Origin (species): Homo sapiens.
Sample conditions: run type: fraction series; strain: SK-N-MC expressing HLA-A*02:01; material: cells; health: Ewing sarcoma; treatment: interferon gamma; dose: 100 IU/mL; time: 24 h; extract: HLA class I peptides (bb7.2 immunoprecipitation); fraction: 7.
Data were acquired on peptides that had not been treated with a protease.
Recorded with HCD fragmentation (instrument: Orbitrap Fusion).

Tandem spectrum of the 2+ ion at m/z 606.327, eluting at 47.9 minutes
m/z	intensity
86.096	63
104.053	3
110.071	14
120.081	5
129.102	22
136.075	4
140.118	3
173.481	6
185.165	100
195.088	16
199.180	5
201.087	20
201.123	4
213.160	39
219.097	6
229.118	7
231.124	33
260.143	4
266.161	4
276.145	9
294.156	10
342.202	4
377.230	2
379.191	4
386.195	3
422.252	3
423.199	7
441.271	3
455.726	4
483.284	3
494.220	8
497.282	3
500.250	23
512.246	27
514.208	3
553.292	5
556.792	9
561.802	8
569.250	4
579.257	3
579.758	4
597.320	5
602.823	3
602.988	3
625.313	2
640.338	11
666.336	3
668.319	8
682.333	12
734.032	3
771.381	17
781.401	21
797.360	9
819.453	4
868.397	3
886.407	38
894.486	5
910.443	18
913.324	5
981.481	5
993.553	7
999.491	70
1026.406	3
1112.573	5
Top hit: VILDMKHGVEA [very high, 99%]
Modifications: none | Formula: C53H90N14O16S | Intensity explained: 72% | Backbone bonds with an ion: 9 of 10 | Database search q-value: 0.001 | Species: Homo sapiens
Marked peaks: 219.097 [y2], 512.246 [y5], 640.338 [y6], 771.381 [y7], 386.195 [y7++], 886.407 [y8], 999.491 [y9], 500.250 [y9++], 1112.573 [y10], 556.792 [y10++], 213.160 [b2], 441.271 [b4], 894.486 [b8], 993.553 [b9], 497.282 [b9++], 561.802 [b10++], 201.087 [y2-H2O], 868.397 [y8-H2O], 981.481 [y9-H2O], 819.453 [b7-H2O], 553.292 [b10-NH3++], 185.165 [a2], 597.320 [precursor-H2O++], 195.088 [HG internal], 201.123 [LD-CO internal], 229.118 [LD internal], 260.143 [MK internal], 266.161 [KH internal], 294.156 [HGV internal], 342.202 [ILD internal], 422.252 [KHGV internal], 423.199 [HGVE internal], 86.096 [imm. L/I], 104.053 [imm. M], 110.071 [imm. H]